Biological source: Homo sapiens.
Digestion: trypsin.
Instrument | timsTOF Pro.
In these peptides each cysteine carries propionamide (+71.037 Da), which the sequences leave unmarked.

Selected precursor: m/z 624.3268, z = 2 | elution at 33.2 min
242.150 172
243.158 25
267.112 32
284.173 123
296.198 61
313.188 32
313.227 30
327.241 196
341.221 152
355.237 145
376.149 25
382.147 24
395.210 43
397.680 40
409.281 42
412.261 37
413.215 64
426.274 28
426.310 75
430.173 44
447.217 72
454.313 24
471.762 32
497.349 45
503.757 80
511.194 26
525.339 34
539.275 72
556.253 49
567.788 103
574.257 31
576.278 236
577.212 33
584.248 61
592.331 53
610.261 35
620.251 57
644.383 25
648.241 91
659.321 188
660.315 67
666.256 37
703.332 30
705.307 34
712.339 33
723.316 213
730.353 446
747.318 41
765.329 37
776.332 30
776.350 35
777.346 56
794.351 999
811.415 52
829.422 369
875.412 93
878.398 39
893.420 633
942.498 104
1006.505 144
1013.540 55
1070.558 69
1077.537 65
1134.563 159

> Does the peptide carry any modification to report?
Yes. Reportable: oxidation on M7.

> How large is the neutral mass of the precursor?
Taking the proton mass 1.00728 off the m/z and then multiplying by 2 gives 1246.639 Da.

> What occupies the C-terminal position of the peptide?
K = lysine.

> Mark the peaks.
| m/z | ion |
|---|---|
| 284.173 | y_2+ |
| 413.215 | y_3+ |
| 576.278 | y_4+ |
| 723.316 | y_5+ |
| 794.351 | y_6+ |
| 397.680 | y_6++ |
| 893.420 | y_7+ |
| 447.217 | y_7++ |
| 1006.505 | y_8+ |
| 503.757 | y_8++ |
| 1077.537 | y_9+ |
| 539.275 | y_9++ |
| 1134.563 | y_10+ |
| 567.788 | y_10++ |
| 242.150 | b_3+ |
| 355.237 | b_4+ |
| 525.339 | b_6+ |
| 395.210 | y_3-H2O+ |
| 659.321 | y_5-CH4SO+ |
| 705.307 | y_5-H2O+ |
| 730.353 | y_6-CH4SO+ |
| 829.422 | y_7-CH4SO+ |
| 875.412 | y_7-H2O+ |
| 1013.540 | y_9-CH4SO+ |
| 1070.558 | y_10-CH4SO+ |
| 327.241 | a_4+ |
| 497.349 | a_6+ |
| 592.331 | precursor-CH4SO++ |
| 267.112 | int. EH |
| 341.221 | int. GALV |
| 382.147 | int. AM[+15.9949]Y |
| 430.173 | int. YEH |
| 577.212 | int. M[+15.9949]YEH |

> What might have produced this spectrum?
{"LGALVAM[+15.9949]YEHK": "very high"}

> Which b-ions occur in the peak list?
b3, b4 and b6.

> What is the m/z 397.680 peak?
m/z 397.680 is assigned as y_6++, that is, the last 6 residues (AMYEHK), charge 2+.

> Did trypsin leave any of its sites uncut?
No.

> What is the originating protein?
Glucose-6-phosphate isomerase (GPI, P06744), residues 487 to 497.